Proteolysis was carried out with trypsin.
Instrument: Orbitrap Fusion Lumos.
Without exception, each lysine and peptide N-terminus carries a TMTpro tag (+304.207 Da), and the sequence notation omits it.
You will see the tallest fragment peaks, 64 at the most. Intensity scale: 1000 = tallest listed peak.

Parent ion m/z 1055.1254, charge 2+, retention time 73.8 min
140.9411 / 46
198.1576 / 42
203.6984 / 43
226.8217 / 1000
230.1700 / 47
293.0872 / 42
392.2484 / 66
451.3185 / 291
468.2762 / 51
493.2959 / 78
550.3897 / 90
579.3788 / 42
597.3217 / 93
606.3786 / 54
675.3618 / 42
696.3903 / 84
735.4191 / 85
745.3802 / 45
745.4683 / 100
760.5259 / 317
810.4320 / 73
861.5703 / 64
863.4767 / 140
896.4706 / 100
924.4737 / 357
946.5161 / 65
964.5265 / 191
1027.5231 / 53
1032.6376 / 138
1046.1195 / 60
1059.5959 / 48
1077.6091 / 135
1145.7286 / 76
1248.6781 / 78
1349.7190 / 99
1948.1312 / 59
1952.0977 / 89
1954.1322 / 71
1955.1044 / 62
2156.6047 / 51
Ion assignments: 392.25 [b(1)], 451.32 [y(1)], 493.30 [b(2)], 550.39 [y(2)], 606.38 [b(3)], 735.42 [b(4)], 760.53 [y(4)], 861.57 [y(5)], 863.48 [b(5)], 946.52 [b(6)-H2O], 964.53 [b(6)], 1032.64 [y(7)], 1046.12 [precursor-H2O²⁺], 1059.60 [b(7)-H2O], 1077.61 [b(7)], 1145.73 [y(8)], 1248.68 [b(9)], 1349.72 [b(10)]
Best match: STLEQTIGNTPLVK
Probability: 0.99
Other contenders: none found
Modifications: only the fixed ones
Formula: C81[13C]14H163N19[15N]4O29
Mass error: +1.2 ppm
Share of listed intensity explained: 44%
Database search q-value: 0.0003
Neutral mass: 2108.236 Da